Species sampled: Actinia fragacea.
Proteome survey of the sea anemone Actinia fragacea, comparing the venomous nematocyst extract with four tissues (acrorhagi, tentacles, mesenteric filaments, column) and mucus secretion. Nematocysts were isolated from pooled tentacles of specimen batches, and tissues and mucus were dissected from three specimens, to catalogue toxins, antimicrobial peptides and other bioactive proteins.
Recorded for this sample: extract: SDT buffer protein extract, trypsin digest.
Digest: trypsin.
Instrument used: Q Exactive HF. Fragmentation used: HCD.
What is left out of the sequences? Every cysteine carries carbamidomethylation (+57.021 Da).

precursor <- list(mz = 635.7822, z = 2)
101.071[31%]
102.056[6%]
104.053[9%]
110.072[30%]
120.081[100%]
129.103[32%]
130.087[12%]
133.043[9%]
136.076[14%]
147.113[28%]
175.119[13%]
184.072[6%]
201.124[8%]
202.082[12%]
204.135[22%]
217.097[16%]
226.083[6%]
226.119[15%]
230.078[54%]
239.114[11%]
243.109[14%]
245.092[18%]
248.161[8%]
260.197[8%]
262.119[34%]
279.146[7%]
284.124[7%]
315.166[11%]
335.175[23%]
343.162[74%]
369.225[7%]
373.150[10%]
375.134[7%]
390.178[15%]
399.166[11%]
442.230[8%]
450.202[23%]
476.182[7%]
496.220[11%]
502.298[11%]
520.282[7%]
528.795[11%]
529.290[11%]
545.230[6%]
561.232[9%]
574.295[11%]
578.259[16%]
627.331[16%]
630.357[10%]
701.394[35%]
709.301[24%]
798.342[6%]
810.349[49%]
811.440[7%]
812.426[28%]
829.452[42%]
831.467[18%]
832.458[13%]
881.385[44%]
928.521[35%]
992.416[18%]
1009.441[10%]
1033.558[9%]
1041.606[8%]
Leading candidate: FNQATMQDMGK
Match probability: 0.99
Modifications: none; Formula: C52H83N15O18S2; Error: +1.3 ppm; Explained intensity: 48%; Cleavages seen: 9 of 10; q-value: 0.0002; From protein: Hemicentin-2-like (LOC116303020, A0A6P8IN86); Residues: 355-365; Precursor neutral mass: 1269.550 Da
Fragment annotation:
ion	m/z
imm. Q	101.071
imm. M	104.053
imm. F	120.081
y1-18	129.103
y1-17	130.087
y1	147.113
y2	204.135
NQ internal	243.109
b2-17	245.092
b2	262.119
y3	335.175
b3-17	373.150
MQD internal	375.134
b3	390.178
y4	450.202
TMQD internal	476.182
y9-18^2	496.220
b5-17	545.230
y5-17	561.232
y5	578.259
y6	709.301
y7	810.349
y8	881.385
y9-17	992.416
y9	1009.441